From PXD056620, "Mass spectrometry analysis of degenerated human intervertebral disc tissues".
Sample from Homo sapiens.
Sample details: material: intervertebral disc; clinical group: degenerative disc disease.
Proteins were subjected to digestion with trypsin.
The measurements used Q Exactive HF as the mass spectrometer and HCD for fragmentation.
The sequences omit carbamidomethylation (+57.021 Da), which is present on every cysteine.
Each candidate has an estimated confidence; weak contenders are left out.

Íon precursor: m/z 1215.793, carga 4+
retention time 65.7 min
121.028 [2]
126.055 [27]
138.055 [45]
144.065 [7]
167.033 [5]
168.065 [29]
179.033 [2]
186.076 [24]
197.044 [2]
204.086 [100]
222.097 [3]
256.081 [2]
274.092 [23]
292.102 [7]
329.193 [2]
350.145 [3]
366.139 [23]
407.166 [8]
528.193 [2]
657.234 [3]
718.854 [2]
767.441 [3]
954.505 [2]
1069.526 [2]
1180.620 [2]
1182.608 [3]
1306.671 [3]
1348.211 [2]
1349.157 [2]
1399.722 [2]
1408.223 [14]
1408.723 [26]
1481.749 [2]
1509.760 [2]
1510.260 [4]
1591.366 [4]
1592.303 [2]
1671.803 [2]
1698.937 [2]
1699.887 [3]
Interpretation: no reliable match